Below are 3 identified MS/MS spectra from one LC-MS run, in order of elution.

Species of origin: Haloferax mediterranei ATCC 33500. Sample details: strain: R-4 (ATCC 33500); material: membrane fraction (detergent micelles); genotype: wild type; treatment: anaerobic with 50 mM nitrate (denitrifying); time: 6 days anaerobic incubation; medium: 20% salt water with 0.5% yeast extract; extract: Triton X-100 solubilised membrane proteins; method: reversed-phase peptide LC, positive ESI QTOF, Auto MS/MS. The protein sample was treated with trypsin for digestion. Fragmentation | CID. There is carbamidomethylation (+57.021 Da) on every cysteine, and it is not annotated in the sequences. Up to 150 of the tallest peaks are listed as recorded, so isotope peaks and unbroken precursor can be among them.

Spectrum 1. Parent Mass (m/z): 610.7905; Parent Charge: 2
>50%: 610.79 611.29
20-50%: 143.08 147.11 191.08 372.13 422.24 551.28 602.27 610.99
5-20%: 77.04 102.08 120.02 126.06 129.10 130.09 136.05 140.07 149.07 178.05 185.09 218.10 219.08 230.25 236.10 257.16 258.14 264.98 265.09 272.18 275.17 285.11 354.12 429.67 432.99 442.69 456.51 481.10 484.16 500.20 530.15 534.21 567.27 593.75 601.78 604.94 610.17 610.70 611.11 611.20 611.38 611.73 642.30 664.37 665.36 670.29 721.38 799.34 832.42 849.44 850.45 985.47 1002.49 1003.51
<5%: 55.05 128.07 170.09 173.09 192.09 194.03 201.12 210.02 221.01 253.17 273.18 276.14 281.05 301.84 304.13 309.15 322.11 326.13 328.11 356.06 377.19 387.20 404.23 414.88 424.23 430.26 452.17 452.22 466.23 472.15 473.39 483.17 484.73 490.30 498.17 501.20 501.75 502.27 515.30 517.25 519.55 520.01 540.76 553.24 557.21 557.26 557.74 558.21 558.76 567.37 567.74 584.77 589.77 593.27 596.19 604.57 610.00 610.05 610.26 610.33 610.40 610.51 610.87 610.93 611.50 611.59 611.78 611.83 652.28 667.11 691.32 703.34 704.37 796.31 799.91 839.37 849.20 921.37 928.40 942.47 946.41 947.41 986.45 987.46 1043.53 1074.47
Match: SMH(+15.99)QGIEFQK (confidence 0.90); or SM(+15.99)HQGIEFQK (confidence 0.10)
Modified residues: oxidation on H3
Calculated mass: 1219.5656 Da
Bonds covered: 9 of 9
Ions assigned, taking the likeliest candidate:
* 130.09 = y1-NH3
* 147.11 = y1
* 191.08 = a2
* 192.09 = a2 iso1
* 219.08 = b2
* 257.16 = y2-H2O
* 258.14 = y2-NH3
* 275.17 = y2
* 276.14 = int(FQ)
* 354.12 = b3-H2O
* 372.13 = b3
* 404.23 = y3-H2O
* 422.24 = y3
* 452.22 = int(H(+15.99)QGI)
* 483.17 = b4-NH3
* 500.20 = b4
* 501.75 = y8++
* 551.28 = y4
* 557.21 = b5
* 558.76 = y9-NH3++
* 567.27 = y9++
* 601.78 = prec-H2O++
* 602.27 = prec-NH3++
* 610.79 = prec++
* 652.28 = b6-H2O
* 664.37 = y5
* 670.29 = b6
* 704.37 = y6-NH3
* 721.38 = y6
* 799.34 = b7
* 832.42 = y7-NH3
* 849.44 = y7
* 850.45 = y7 iso1
* 928.40 = b8-H2O
* 946.41 = b8
* 985.47 = y8-NH3
* 1002.49 = y8
* 1074.47 = b9

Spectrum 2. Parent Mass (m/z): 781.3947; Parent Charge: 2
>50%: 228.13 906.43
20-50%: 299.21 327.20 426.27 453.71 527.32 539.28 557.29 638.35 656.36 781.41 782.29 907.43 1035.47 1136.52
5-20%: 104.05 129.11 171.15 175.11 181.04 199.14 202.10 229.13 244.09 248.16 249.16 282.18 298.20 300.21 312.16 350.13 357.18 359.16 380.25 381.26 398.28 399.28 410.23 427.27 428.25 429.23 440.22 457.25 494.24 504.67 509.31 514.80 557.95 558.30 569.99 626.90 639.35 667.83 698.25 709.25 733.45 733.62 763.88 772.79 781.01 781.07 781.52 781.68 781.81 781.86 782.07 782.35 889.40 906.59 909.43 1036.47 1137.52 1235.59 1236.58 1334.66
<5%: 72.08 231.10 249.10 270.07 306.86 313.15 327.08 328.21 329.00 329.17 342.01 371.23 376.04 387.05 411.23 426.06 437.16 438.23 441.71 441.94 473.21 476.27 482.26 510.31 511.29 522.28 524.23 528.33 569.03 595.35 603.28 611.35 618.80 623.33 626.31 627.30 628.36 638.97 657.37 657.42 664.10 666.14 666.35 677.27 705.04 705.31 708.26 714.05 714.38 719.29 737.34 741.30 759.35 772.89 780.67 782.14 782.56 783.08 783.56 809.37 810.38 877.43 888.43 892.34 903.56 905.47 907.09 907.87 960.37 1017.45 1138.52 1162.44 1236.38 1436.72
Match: GAVVVTEPPSTGYER (confidence 0.90)
Modified residues: none
Calculated mass: 1560.7784 Da
Bonds covered: 7 of 14
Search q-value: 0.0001
Ions assigned:
* 72.08 = imm. V
* 129.11 = imm. R
* 171.15 = int(VV-CO)
* 199.14 = int(VV)
* 228.13 = b3
* 231.10 = int(TE)
* 327.20 = b4
* 328.21 = b4 iso1
* 426.27 = b5
* 427.27 = b5 iso1
* 429.23 = int(VVTE)
* 440.22 = int(PPSTG)
* 453.71 = y8++
* 509.31 = b6-H2O
* 510.31 = b6-H2O iso1
* 524.23 = y4
* 527.32 = b6
* 528.33 = b6 iso1
* 603.28 = int(PPSTGY)
* 638.35 = b7-H2O
* 639.35 = b7-H2O iso1
* 656.36 = b7
* 667.83 = y12++
* 772.89 = prec-NH3++
* 809.37 = y7
* 810.38 = y7 iso1
* 888.43 = y8-H2O
* 889.40 = y8-NH3
* 906.43 = y8
* 907.43 = y8 iso1
* 1017.45 = y9-H2O
* 1035.47 = y9
* 1036.47 = y9 iso1
* 1136.52 = y10
* 1137.52 = y10 iso1
* 1138.52 = y10 iso2
* 1235.59 = y11
* 1334.66 = y12

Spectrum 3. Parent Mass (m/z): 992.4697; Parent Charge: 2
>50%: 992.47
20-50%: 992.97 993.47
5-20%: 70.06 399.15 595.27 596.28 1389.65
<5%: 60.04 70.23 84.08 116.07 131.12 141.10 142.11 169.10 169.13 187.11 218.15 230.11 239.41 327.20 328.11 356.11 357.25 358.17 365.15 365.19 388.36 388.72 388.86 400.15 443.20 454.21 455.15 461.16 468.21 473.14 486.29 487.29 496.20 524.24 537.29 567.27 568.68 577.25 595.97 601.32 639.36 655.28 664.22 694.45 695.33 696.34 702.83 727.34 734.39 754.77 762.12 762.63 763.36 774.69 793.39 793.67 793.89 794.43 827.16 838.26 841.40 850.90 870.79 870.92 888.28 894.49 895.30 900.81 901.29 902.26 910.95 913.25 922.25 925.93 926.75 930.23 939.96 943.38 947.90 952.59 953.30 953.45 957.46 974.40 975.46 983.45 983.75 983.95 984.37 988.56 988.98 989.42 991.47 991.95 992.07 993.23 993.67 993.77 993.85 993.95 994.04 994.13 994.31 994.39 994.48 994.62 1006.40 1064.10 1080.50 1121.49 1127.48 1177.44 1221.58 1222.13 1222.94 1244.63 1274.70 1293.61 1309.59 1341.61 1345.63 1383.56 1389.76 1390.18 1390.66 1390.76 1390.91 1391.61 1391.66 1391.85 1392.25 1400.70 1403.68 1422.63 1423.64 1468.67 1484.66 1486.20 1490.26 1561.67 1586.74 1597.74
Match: APDDPVPAGTAEFDTLPDR (confidence 0.98)
Modified residues: none
Calculated mass: 1982.9222 Da
Bonds covered: 10 of 18
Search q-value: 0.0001
Ions assigned:
* 70.06 = imm. P
* 141.10 = a2
* 169.10 = b2
* 328.11 = int(PDD)
* 399.15 = b4
* 400.15 = b4 iso1
* 496.20 = b5
* 577.25 = b6-H2O
* 595.27 = b6
* 596.28 = b6 iso1
* 601.32 = y5
* 695.33 = y13++
* 763.36 = b8
* 793.39 = y15++
* 793.89 = y15++ iso1
* 850.90 = y16++
* 983.45 = prec-H2O++
* 983.95 = prec-H2O++ iso1
* 992.47 = prec++
* 992.97 = prec++ iso1
* 993.47 = prec++ iso2
* 1121.49 = b12
* 1221.58 = y11
* 1389.65 = y13
* 1390.66 = y13 iso1
* 1484.66 = b15
* 1597.74 = b16